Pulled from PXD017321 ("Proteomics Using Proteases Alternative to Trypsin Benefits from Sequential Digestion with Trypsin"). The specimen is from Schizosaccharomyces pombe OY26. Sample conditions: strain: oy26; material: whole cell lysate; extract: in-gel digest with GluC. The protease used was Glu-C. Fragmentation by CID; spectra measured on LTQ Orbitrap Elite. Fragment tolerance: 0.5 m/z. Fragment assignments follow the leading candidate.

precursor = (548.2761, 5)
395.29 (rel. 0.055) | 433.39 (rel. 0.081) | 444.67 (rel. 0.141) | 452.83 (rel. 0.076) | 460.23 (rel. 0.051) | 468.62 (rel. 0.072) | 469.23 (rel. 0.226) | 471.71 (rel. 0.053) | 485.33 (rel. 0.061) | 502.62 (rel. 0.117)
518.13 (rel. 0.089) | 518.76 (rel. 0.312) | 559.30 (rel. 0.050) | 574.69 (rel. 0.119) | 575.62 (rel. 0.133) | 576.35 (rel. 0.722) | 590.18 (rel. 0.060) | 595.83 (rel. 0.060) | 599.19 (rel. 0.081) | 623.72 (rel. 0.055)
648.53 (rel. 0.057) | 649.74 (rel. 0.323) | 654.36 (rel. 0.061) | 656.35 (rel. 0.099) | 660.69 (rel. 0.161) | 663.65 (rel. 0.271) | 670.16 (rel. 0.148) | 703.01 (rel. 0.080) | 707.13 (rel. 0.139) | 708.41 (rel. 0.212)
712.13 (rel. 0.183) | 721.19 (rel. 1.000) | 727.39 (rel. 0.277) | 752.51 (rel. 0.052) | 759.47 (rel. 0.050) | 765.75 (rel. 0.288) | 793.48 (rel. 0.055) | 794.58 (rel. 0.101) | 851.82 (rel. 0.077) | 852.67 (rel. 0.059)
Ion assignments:
752.51	y6
433.39	y7++ +L
518.76	y9++ +VA
649.74	y11++ +FD
707.13	y12++ +D
708.41	y19+++
727.39	y20+++ +G
765.75	y21+++ +N[Deamidated]
559.30	b5
485.33	b9++
663.65	b13++
721.19	b14++ +D
794.58	b15++ +F
851.82	b16++ +D
599.19	b6-NH3 or b12++
Candidate peptides:
1. VRSTN[Deamidated]GDTHLGGEDFDVALVRHIVE, 0.90
Modified residues: deamidation on N5
Calculated monoisotopic mass: 2736.3467 Da
Mass error: -0.9 ppm
Explained intensity: 53%
Bonds covered: 10 of 24
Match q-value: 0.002
Source protein: Iron-sulfur cluster biogenesis chaperone, mitochondrial (ssc1, P22774)
Protein positions: 261-285
Organism: Schizosaccharomyces pombe
Precursor neutral mass: 2736.344 Da
Order not fixed by the main ion series: V1-T4, D7-H9, L10-E13, V17-A18, V20-E25